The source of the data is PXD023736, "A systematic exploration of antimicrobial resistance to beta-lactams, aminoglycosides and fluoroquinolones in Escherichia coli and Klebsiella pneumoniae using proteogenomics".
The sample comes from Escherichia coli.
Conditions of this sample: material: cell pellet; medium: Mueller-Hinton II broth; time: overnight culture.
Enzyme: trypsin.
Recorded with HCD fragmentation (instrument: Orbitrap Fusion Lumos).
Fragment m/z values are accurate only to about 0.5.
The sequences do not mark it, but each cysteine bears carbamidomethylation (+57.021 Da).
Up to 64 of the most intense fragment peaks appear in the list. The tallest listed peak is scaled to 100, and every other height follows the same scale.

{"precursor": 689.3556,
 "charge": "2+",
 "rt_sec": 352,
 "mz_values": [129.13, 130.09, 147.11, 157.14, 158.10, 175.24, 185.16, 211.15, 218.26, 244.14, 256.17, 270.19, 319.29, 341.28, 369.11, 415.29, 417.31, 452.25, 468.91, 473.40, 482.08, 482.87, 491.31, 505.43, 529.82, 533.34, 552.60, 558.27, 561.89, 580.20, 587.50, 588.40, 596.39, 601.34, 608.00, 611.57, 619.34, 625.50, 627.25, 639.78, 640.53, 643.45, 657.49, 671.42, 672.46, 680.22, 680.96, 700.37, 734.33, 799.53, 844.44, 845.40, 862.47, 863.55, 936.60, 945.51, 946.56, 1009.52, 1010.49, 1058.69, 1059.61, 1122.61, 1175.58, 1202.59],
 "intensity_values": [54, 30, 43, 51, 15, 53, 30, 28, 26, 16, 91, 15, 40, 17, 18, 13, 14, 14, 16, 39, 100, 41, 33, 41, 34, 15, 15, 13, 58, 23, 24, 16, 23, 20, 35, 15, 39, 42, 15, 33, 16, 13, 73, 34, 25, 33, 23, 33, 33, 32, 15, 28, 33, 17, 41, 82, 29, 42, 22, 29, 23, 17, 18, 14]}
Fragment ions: 129.13 a2 | 147.11 y1 | 157.14 b2 | 218.26 y2 | 256.17 b3 | 319.29 y3 | 341.28 a4 | 417.31 y4-17 | 491.31 y5 | 505.43 y9^2 | 561.89 y10^2 | 601.34 y6-18 | 611.57 y11^2 | 619.34 y6 | 639.78 y12^2 | 680.22 prec-18^2 | 734.33 y7 | 844.44 y8-18 | 845.40 y8-17 | 862.47 y8 | 863.55 y8 13C | 1009.52 y9 | 1010.49 y9 13C | 1122.61 y10
Ranking:
1. VGVIM[+15.9949]QDKGDTAK - 0.99
Modifications: oxidation on M5; Molecular formula: C57H100N16O21S; Theoretical neutral mass: 1376.6970 Da; Mass error: -0.2 ppm; Bonds covered: 11 of 12; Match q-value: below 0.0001; Species: Escherichia coli; Residues whose order the peaks leave open: G9-D10